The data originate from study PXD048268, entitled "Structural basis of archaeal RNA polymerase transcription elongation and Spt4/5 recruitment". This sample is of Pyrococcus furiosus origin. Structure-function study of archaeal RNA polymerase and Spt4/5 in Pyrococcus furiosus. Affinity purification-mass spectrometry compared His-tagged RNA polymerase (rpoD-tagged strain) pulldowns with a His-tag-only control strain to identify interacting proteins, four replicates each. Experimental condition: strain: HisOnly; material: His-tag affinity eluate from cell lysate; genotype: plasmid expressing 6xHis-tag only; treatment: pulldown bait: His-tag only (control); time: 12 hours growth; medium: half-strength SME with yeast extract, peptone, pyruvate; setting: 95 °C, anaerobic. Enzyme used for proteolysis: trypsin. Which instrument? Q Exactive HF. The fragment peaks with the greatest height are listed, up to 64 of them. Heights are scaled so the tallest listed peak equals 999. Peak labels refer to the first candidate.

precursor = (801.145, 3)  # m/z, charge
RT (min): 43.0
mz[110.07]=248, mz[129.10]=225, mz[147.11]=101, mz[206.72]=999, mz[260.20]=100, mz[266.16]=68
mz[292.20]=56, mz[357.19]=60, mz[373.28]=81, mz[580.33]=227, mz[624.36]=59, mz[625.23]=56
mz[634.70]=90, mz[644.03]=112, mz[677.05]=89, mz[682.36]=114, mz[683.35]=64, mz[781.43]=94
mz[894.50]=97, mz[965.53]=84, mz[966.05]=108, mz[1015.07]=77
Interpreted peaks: 147.11: y1 +K, 260.20: y2 +L, 373.28: y3 +I, 357.19: b3 +AER, 682.36: b6 +PLD, 781.43: b7 +V, 894.50: b8 +I, 580.33: b10 2+ +HK, 965.53: b17 2+, 1015.07: b18 2+ +V, 129.10: y1-H2O, 110.07: imm. H
ID: AERPLDVIHKSLDKDVLVILK
Estimated confidence: highly likely
Mods: none; Theoretical neutral mass: 2400.4104 Da; Cleavages seen: 9 of 20; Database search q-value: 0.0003; Protein: Putative snRNP Sm-like protein (PF1542, Q8U0P4); Location: 2-22; Measured neutral mass: 2400.413 Da